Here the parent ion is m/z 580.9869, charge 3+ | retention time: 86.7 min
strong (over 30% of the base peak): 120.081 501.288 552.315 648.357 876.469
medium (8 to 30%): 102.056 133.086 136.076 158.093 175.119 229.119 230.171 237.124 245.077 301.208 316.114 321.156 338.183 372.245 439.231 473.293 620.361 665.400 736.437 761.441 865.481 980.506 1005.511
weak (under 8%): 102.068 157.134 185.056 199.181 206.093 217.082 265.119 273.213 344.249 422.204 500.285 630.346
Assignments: 175.119 y1 +R, 338.183 y2 +Y, 439.231 y3 +T, 552.315 y4 +L, 665.400 y5 +L, 736.437 y6 +A, 865.481 y7 +E, 980.506 y8 +D, 301.208 b1 +(tmt)-A, 372.245 b2 +A, 501.288 b3 +E, 648.357 b4 +F, 761.441 b5 +L, 876.469 b6 +D, 1005.511 b7 +E, 158.093 y1-NH3, 321.156 y2-NH3, 422.204 y3-NH3, 630.346 b4-H2O, 273.213 a1, 344.249 a2, 473.293 a3, 620.361 a4, 217.082 int(DE-CO), 229.119 int(LD), 237.124 int(TY-CO), 245.077 int(DE), 265.119 int(TY), 316.114 int(DEA), 102.056 imm E, 120.081 imm F, 136.076 imm Y, 230.171 tag ion
Peptide call: (tmt)-AAEFLDEALLTYR (prob. 99%)
Calculated monoisotopic mass: 1739.9297 Da
Bonds covered: 12 of 12
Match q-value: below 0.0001
Organism: Mus musculus
Neutral mass: 1739.939 Da
Order not shown by the fragments: none

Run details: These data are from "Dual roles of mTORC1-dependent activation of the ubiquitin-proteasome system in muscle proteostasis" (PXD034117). Sampled organism(s): Mus musculus. Experimental condition: material: skeletal muscle. Digestion was done with trypsin. Analysis was carried out on Q Exactive HF.